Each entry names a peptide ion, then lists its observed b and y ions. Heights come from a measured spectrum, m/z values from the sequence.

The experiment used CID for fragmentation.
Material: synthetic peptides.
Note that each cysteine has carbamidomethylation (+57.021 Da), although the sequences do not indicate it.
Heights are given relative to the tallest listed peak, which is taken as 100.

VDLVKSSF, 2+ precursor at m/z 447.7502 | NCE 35
-----
166.086:25 <y1>
215.103:41 <b2>
234.626:2 <y4++>
253.118:22 <y2>
321.695:2 <b6++>
328.187:23 <b3>
340.150:3 <y3>
340.703:17 <y6++>
365.211:11 <b7++>
398.216:2 <y7++>
427.255:19 <b4>
468.245:45 <y4>
555.350:2 <b5>
567.314:47 <y5>
642.382:27 <b6>
680.398:100 <y6>
729.414:31 <b7>
795.425:15 <y7>
-----

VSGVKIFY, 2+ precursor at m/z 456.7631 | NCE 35
-----
182.081:46 <y1>
187.108:35 <b2>
244.129:2 <b3>
292.692:4 <b6++>
329.150:25 <y2>
343.198:10 <b4>
363.713:2 <y6++>
366.226:10 <b7++>
407.229:5 <y7++>
442.234:4 <y3>
471.293:2 <b5>
570.329:19 <y4>
584.377:26 <b6>
669.397:6 <y5>
726.419:100 <y6>
731.445:75 <b7>
813.451:35 <y7>
-----

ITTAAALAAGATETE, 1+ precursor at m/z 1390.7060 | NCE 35
-----
529.298:3 <b6>
550.235:2 <y5>
642.382:8 <b7>
678.294:15 <y7>
713.419:20 <b8>
749.331:31 <y8>
784.456:44 <b9>
841.478:44 <b10>
862.415:16 <y9>
912.515:82 <b11>
933.452:10 <y10>
1004.490:8 <y11>
1013.563:39 <b12>
1075.527:3 <y12>
1142.605:69 <b13>
1176.574:5 <y13>
1243.653:100 <b14>
-----

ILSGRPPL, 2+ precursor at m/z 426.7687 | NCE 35
-----
227.175:39 <b2>
312.695:2 <b6++>
314.207:5 <b3>
326.207:3 <y3>
361.221:5 <b7++>
370.227:5 <y7++>
371.229:1 <b4>
527.330:2 <b5>
539.330:4 <y5>
626.362:100 <y6>
721.436:1 <b7>
739.446:3 <y7>
-----

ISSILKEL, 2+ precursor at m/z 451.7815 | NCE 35
-----
132.102:4 <y1>
201.123:37 <b2>
261.145:6 <y2>
288.155:4 <b3>
351.723:5 <y6++>
386.234:17 <b7++>
389.239:22 <y3>
395.239:5 <y7++>
401.239:10 <b4>
502.324:56 <y4>
514.324:12 <b5>
615.408:15 <y5>
642.419:9 <b6>
702.440:100 <y6>
771.461:33 <b7>
789.472:28 <y7>
-----

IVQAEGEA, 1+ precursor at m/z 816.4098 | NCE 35
-----
341.218:6 <b3>
405.162:2 <y4>
412.255:6 <b4>
476.199:9 <y5>
541.298:26 <b5>
598.320:15 <b6>
604.257:16 <y6>
703.326:1 <y7>
727.362:100 <b7>
-----

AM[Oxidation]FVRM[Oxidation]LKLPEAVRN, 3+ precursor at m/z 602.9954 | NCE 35
-----
343.185:26 <y6++>
366.148:1 <b3>
388.230:1 <y3>
399.727:7 <y7++>
441.222:3 <b7++>
459.267:11 <y4>
463.775:1 <y8++>
505.270:10 <b8++>
561.812:48 <b9++>
588.310:7 <y5>
593.834:10 <y10++>
674.859:4 <b11++>
685.363:100 <y6>
721.419:1 <y12++>
768.353:3 <b6>
794.953:8 <y13++>
798.447:22 <y7>
881.437:18 <b7>
926.542:1 <y8>
1009.532:7 <b8>
1122.616:7 <b9>
-----

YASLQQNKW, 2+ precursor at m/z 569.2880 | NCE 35
-----
205.097:46 <y1>
235.108:37 <b2>
322.140:20 <b3>
333.192:17 <y2>
352.180:2 <y5++>
435.224:14 <b4>
447.235:20 <y3>
452.238:27 <y7++>
467.243:29 <b8++>
487.756:3 <y8++>
563.282:3 <b5>
575.294:3 <y4>
691.341:14 <b6>
703.352:41 <y5>
805.384:15 <b7>
816.436:17 <y6>
903.468:100 <y7>
933.479:75 <b8>
974.505:7 <y8>
-----

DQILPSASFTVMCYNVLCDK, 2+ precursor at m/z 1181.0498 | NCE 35
-----
357.177:8 <b3>
422.170:5 <y3>
470.261:7 <b4>
535.254:9 <y4>
634.323:3 <y5>
725.383:5 <b7>
748.366:10 <y6>
812.415:4 <b8>
897.897:2 <y15++>
911.429:12 <y7>
946.423:64 <y16++>
959.483:6 <b9>
1002.965:37 <y17++>
1059.507:4 <y18++>
1060.531:6 <b10>
1071.460:24 <y8>
1123.536:7 <y19++>
1159.599:16 <b11>
1202.500:55 <y9>
1290.640:8 <b12>
1301.569:17 <y10>
1402.616:22 <y11>
1450.671:4 <b13>
1549.685:16 <y12>
1613.734:6 <b14>
1636.717:34 <y13>
1707.754:6 <y14>
1727.777:2 <b15>
1794.786:4 <y15>
1826.845:10 <b16>
1891.839:100 <y16>
1939.929:7 <b17>
-----

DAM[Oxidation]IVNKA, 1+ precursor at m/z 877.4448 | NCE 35
-----
332.193:27 <y3>
334.107:76 <b3>
431.261:25 <y4>
447.191:71 <b4>
544.345:18 <y5>
546.259:100 <b5>
660.302:28 <b6>
691.381:8 <y6>
762.418:49 <y7>
788.397:12 <b7>
-----